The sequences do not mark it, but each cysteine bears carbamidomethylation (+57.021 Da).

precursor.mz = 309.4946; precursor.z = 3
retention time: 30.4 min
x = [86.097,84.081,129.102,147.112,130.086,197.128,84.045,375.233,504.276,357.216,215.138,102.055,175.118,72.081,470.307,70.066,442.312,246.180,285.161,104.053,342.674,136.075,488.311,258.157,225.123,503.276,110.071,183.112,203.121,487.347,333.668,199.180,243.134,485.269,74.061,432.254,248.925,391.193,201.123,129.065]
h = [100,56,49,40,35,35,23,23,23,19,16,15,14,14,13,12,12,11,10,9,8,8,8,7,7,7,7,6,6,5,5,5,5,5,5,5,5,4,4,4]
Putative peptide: ELDHERK
Match confidence: 95%
Precursor mass error: +0.2 ppm; Intensity explained: 60%; Bond coverage: 4 of 6; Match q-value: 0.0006; Protein's organism: Macaca mulatta; Neutral mass: 925.462 Da; Order taken from the database: E1-L2, E5-R6
Peak assignments: 74.061 (y1++); 84.045 (immonium E-H2O); 84.081 (immonium K-NH3); 86.097 (immonium L/I); 102.055 (a1); 110.071 (immonium H); 129.102 (y1-H2O); 130.086 (y1-NH3); 147.112 (y1); 215.138 (a2); 225.123 (b2-H2O); 243.134 (b2); 285.161 (y4++); 333.668 (y5-H2O++); 342.674 (y5++); 432.254 (y3)

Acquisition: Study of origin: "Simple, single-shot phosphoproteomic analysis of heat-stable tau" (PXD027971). The study covers Macaca mulatta and Rattus norvegicus. The sample: material: dorsolateral prefrontal cortex; time: 25.3 years of age; age group: aged; extract: heat-stable fraction, total lysate (unenriched). The protease here was trypsin. Instrument: Q Exactive.